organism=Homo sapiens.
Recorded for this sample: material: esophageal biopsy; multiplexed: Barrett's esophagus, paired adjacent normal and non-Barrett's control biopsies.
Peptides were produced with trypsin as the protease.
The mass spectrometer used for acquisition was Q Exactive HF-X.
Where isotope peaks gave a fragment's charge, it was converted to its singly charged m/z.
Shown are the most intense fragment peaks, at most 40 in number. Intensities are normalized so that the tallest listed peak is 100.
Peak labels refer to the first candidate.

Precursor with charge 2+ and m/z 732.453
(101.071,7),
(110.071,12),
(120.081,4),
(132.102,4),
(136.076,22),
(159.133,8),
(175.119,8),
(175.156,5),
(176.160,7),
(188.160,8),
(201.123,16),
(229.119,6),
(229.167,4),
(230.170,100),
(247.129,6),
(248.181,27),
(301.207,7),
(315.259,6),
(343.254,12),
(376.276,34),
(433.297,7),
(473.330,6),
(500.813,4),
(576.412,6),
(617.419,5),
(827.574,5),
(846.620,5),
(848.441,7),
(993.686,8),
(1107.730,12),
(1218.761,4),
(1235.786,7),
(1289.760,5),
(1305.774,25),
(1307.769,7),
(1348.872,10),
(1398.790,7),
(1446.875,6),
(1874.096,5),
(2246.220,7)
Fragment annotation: 376.28: y1 +K[TMT6plex] | 846.62: y3 +LK[TMT6plex] | 993.69: y4 +F | 1107.73: y5 +N | 1235.79: y6 +Q | 1348.87: y7 +L | 229.12: b2 +DL | 1218.76: y6-NH3 | 201.12: a2 | 101.07: imm. Q | 120.08: imm. F | 230.17: whole tag
Putative peptide: DLQNFLK[TMT6plex]K[TMT6plex]
Conf.: very high, 99%
Formula: C62[13C]8H116N14[15N]2O17
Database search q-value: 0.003
Protein match: Protein S100-A9 (S100A9, P06702)
Species: Homo sapiens
Residues the ladder does not order: L6-K7